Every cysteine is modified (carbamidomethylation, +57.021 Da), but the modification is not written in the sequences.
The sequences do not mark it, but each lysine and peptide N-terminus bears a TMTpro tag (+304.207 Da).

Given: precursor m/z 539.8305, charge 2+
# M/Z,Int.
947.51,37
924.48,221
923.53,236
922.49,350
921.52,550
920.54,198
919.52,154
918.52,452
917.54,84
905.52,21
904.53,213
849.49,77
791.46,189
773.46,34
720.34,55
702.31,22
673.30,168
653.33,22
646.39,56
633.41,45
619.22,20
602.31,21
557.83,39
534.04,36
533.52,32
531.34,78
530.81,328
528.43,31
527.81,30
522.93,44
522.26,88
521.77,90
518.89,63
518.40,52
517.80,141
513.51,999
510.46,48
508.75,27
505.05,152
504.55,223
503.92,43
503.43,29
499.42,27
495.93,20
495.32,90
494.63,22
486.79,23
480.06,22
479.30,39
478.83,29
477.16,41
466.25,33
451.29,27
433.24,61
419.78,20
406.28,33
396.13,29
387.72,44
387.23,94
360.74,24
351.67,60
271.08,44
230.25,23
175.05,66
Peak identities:
ion	m/z
y(1)	175.05
y(6)	602.31
y(7)	673.30
b(1)	406.28
b(5)	720.34
b(6)	791.46
b(7)	904.53
b(5)-H2O	702.31
b(6)-H2O	773.46
precursor-H2O^2	530.81
b(7)+i	905.52
Interpretation: TAAATALR 95%
Molecular formula: C40[13C]7H84N12[15N]2O14 | Error: -0.2 ppm | Share of listed intensity explained: 17% | Bonds covered: 5 of 7 | Protein match: Putative secreted protein (KY5_1774c, A0A291Q5B0) | Measured neutral mass: 1077.646 Da | Residues the ladder does not order: A3-T5

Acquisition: Taxon: Streptomyces formicae. The sample: material: whole-cell biomass; medium: SFM agar; time: 5 days growth. The protein sample was treated with trypsin for digestion. For these measurements the instrument was Orbitrap Eclipse and fragmentation was done by CID. Low-resolution MS/MS; allow 0.5 m/z on fragment masses.